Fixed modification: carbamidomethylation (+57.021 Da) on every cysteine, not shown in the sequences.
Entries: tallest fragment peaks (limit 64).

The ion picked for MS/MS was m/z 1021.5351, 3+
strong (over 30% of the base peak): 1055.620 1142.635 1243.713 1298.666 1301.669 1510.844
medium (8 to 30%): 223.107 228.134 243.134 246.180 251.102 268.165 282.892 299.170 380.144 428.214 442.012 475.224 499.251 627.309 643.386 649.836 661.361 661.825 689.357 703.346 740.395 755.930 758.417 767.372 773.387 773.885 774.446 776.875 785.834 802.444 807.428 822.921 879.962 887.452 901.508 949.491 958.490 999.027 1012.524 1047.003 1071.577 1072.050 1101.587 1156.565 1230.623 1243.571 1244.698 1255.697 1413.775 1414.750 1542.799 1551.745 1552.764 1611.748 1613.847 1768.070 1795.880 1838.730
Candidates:
1. FPSNSPVTHVAANTQ(deam)PGLTSPAIITVTANR: 30%
2. FPSNSPVTHVAAN(deam)TQPGLTSPAIITVTANR: 25%
3. FPSN(deam)SPVTHVAANTQPGLTSPAIITVTANR: 15%
4. FPSNSPVTHVAANTQPGLTSPAIITVTANR isolated at M+1: 15%
Protein match: Neurobeachin (LRBA, A0A671U652)
Position in protein: 2509-2538
Marked peaks for the first candidate: internal PGL at 268.165, b9-H2O 2+ at 475.224, y6 at 661.361, b13 2+ at 661.825, b14-H2O 2+ at 703.346, y15 2+ at 755.930, y7 at 774.446, b15 2+ at 776.875, y20 2+ at 999.027, y10 at 1055.620, y11 at 1142.635, y12 at 1243.713, b26 2+ at 1301.669, y15 at 1510.844, b15 at 1552.764

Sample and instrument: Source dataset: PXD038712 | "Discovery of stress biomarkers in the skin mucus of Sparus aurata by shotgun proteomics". Sampled organism(s): Sparus aurata. Experimental condition: material: skin mucus; treatment: hypoxia. Peptides were produced with trypsin as the protease. Analysis was carried out on Q Exactive.